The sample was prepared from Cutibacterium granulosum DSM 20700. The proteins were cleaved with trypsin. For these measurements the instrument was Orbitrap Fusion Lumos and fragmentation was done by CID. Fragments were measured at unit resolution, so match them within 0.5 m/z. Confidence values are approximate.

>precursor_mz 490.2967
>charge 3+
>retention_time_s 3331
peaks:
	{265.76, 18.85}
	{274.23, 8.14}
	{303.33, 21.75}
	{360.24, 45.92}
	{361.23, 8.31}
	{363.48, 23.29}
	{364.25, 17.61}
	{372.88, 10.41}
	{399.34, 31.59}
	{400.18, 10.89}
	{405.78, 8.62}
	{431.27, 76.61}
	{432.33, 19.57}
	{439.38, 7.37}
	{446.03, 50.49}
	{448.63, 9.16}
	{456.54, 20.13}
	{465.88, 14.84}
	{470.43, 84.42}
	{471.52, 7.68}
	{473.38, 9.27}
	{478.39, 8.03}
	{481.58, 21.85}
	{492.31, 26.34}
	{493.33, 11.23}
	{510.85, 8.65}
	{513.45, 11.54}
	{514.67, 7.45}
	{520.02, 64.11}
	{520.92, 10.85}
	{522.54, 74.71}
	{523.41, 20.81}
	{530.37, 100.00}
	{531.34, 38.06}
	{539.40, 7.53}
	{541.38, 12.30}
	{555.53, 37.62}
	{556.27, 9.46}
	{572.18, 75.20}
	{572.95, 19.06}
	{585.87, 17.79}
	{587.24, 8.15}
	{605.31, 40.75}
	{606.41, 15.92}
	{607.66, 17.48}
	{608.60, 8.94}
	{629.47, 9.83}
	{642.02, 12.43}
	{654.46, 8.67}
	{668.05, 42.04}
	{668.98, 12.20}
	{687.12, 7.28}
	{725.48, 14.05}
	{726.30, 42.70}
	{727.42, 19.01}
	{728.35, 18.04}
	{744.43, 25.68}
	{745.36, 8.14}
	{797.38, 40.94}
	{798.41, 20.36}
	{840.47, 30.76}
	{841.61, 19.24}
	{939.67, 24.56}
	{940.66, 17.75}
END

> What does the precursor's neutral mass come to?
Neutral mass = 3 × (m/z − 1.00728) = 1467.868 Da.

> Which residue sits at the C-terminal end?
The residue is lysine (K).

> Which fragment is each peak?
360.24	y3
431.27	y4
530.37	y5
265.76	y5++
629.47	y6
744.43	y7
372.88	y7++
585.87	y11++
541.38	b5
654.46	b6
725.48	b7
363.48	b7++
840.47	b8
470.43	b9++
520.02	b10++
555.53	b11++
605.31	b12++
510.85	b10-H2O++
361.23	y3 isotope
432.33	y4 isotope
531.34	y5 isotope
745.36	y7 isotope
841.61	b8 isotope

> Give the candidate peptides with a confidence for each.
1) KGILELADVVAVNK: 99%

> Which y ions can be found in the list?
y3, y4, y5, y6, y7 and y11.

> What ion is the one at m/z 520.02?
mz=520.02; ion=b10++; description=the first 10 residues (KGILELADVV), charge 2+

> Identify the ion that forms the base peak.
m/z 530.37 represents y5, namely the last 5 residues (VAVNK), charge 1+.

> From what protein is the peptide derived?
Protein kinase (H641_07682, U1F8D3), residues 187 to 200.